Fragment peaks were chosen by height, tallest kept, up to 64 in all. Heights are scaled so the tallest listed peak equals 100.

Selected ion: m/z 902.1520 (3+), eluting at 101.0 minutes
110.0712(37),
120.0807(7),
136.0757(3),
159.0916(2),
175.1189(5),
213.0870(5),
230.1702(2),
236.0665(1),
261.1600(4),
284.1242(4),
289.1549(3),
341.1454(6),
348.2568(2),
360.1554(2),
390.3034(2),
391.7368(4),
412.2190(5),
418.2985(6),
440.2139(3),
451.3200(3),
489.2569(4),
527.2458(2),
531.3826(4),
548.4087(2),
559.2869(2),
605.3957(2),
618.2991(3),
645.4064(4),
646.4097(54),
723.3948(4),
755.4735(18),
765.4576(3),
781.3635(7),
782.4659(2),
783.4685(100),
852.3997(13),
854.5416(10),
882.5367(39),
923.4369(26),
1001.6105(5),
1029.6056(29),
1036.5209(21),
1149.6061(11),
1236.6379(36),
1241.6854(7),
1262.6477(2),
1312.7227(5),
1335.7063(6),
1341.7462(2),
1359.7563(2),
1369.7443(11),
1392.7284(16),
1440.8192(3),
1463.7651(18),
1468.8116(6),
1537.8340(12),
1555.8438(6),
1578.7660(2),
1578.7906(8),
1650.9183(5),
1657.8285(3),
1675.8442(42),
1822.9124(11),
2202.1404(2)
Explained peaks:
110.0712	H immonium
120.0807	F immonium
136.0757	Y immonium
159.0916	W immonium
175.1189	y1+
213.0870	int. PD
284.1242	int. PDA
341.1454	int. PDAG
360.1554	int. FPD
390.3034	a1+
418.2985	b1+
440.2139	int. PDAGV
489.2569	y3+
527.2458	int. PDAGVS
531.3826	b2+
618.2991	y4+
646.4097	b3+
755.4735	a4+
765.4576	b4-H2O+
781.3635	y5+
783.4685	b4+
852.3997	y6+
854.5416	a5+
882.5367	b5+
923.4369	y7+
1001.6105	a6+
1029.6056	b6+
1036.5209	y8+
1149.6061	y9+
1236.6379	y10+
1241.6854	b8+
1312.7227	b9+
1335.7063	y11+
1341.7462	a10+
1369.7443	b10+
1392.7284	y12+
1440.8192	a11+
1463.7651	y13+
1468.8116	b11+
1537.8340	b12-H2O+
1555.8438	b12+
1578.7906	y14+
1650.9183	b13-H2O+
1657.8285	y15-H2O+
1675.8442	y15+
1822.9124	y16+
Best match: [TMTpro]-ILDHVFPDAGVSLLAAYEQWR, 99%
PTMs: a TMTpro tag on the N-terminus
Formula: C120[13C]7H191N29[15N]2O34
Monoisotopic mass: 2703.4345 Da
Intensity explained: 93%
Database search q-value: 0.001
Taxon: Rattus norvegicus
Observed mass: 2703.434 Da
Termini: one end was not made by the enzyme

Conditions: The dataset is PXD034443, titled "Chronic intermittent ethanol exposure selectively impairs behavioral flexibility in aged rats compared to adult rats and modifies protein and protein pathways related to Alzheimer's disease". Sample origin: Rattus norvegicus. Sample details: material: hippocampus; time: young adult (8 weeks old at start); tmt mix: ethanol gavage and water gavage rats; fraction: 13. Digestion was done with trypsin. Run on Q Exactive HF.